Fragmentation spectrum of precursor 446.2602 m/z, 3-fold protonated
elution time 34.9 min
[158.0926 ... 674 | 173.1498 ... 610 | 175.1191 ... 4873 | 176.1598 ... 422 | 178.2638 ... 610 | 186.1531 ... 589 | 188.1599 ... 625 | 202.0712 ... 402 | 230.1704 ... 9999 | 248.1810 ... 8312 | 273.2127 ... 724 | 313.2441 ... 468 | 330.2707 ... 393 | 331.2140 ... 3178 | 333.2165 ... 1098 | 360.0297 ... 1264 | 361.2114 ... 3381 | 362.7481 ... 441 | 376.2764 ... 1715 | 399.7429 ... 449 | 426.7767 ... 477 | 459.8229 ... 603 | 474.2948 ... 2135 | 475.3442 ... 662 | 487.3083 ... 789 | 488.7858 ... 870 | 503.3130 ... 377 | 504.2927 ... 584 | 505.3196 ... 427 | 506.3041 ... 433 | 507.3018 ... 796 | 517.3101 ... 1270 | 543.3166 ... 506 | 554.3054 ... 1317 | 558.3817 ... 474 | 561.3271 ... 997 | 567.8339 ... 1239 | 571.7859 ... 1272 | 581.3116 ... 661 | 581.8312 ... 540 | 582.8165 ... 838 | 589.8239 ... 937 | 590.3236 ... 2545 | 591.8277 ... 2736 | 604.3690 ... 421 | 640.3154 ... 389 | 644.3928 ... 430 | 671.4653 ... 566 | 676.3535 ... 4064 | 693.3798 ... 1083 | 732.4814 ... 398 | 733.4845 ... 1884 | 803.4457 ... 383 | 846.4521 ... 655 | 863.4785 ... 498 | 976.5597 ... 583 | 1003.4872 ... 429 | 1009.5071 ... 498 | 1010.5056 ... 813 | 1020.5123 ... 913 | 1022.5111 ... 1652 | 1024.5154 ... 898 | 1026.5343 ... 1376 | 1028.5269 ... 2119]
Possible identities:
1) [TMT6plex]-MLSDK[TMT6plex]ER	0.99
Mass error: +0.1 ppm | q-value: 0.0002 | Precursor neutral mass: 1335.759 Da | Order not shown by the fragments: none
Ions assigned: 175.12 y1 | 331.21 y3++ | 863.48 y5 | 976.56 y6 | 488.79 y6++ | 361.21 b1 | 474.29 b2 | 561.33 b3 | 676.35 b4 | 517.31 b5++ | 581.83 b6++ | 158.09 y1-NH3 | 644.39 y3-NH3 | 846.45 y5-NH3 | 543.32 b3-H2O | 333.22 a1 | 230.17 tag ion

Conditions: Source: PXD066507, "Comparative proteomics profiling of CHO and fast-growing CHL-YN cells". Species sampled: Cricetulus griseus. Proteins were proteolysed with trypsin. Acquired on Orbitrap Fusion Lumos with HCD.